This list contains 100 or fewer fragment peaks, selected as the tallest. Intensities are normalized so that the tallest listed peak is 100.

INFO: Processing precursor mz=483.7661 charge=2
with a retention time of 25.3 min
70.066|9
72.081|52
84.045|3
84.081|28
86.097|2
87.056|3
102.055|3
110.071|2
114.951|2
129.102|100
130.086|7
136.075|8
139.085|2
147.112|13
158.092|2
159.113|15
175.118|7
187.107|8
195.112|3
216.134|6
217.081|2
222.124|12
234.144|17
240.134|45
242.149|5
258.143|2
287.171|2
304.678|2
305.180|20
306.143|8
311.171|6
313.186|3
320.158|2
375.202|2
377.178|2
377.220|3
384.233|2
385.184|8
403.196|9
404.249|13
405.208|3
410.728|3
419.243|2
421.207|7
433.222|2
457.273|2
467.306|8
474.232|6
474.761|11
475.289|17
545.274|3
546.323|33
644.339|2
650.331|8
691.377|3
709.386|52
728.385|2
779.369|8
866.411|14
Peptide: EKYAAVASK
Est. probability: 99%
Mods: none
Molecular formula: C43H71N11O14
Calculated mass: 965.5182 Da
Mass error: -0.6 ppm
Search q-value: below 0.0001
Source protein: Protein SOP4 (SOP4, P39543)
Location: 226-234
Protein's organism: Saccharomyces cerevisiae
Residues the ladder does not order: none
Peak identities: {"147.112": "y1 +K", "234.144": "y2 +S", "305.180": "y3 +A", "404.249": "y4 +V", "475.289": "y5 +A", "546.323": "y6 +A", "709.386": "y7 +Y", "419.243": "y8(2+) +K", "258.143": "b2 +EK", "421.207": "b3 +Y", "129.102": "y1-H2O", "130.086": "y1-NH3", "216.134": "y2-H2O", "287.171": "y3-H2O", "457.273": "y5-H2O", "691.377": "y7-H2O", "410.728": "y8-NH3(2+)", "240.134": "b2-H2O", "403.196": "b3-H2O", "474.232": "b4-H2O", "545.274": "b5-H2O", "644.339": "b6-H2O", "102.055": "a1", "474.761": "prec-H2O(2+)", "242.149": "internal-AAV", "306.143": "internal-YAA", "313.186": "internal-AAVA", "405.208": "internal-YAAV", "72.081": "imm V", "84.045": "imm E-H2O", "84.081": "imm K-NH3", "136.075": "imm Y"}

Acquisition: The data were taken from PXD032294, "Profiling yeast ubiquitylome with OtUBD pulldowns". The sample analysed here came from Saccharomyces cerevisiae. Experimental condition: material: whole cell lysate, affinity pulldown eluate; medium: YPD; time: mid-exponential phase. Enzymatic digestion was performed using trypsin. Measured on Q Exactive.